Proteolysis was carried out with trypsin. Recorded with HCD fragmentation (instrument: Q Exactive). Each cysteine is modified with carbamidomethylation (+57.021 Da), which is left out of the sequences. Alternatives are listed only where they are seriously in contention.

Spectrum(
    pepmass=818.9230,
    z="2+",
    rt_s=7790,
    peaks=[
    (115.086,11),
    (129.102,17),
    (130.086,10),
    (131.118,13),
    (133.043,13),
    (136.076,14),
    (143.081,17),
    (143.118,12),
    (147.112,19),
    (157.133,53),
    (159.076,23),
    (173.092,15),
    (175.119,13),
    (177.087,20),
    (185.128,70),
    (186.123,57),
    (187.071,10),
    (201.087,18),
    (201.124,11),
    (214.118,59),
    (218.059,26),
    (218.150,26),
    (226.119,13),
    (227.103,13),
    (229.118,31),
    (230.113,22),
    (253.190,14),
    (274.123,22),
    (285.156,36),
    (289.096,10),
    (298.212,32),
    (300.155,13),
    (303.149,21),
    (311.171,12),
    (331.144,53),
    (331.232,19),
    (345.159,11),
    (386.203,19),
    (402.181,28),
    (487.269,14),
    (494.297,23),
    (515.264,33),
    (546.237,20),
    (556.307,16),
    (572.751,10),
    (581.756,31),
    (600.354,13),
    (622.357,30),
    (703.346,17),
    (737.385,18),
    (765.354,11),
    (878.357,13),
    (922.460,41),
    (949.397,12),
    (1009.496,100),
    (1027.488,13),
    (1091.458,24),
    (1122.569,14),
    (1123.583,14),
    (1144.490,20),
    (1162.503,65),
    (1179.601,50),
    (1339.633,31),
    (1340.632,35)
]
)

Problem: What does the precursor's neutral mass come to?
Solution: With 1.00728 as the proton mass, (m/z − 1.00728) × 2 = 1635.831 Da.

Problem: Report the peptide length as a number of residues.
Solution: Length: 16 residues.

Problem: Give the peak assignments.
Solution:
m/z 147.112: y1
m/z 218.150: y2
m/z 331.232: y3
m/z 494.297: y4
m/z 622.357: y6
m/z 737.385: y7
m/z 922.460: y9
m/z 1009.496: y10
m/z 1122.569: y11
m/z 1179.601: y12
m/z 1339.633: y13
m/z 185.128: b2
m/z 298.212: b3
m/z 515.264: b5
m/z 129.102: y1-H2O
m/z 130.086: y1-NH3
m/z 201.124: y2-NH3
m/z 157.133: a2
m/z 487.269: a5
m/z 331.144: ICG internal
m/z 386.203: ISGQ internal
m/z 133.043: imm. C(cam)
m/z 136.076: imm. Y
m/z 1340.632: y13 isotope

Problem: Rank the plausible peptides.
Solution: {"ALICGISGQDGAYLAK": "99%"}

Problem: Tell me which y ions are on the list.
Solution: y1, y2, y3, y4, y6, y7, y9, y10, y11, y12 and y13.

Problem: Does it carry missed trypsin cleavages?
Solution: None were missed.

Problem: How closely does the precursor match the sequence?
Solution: From the calculated m/z, 818.9218, an error of +1.5 ppm follows.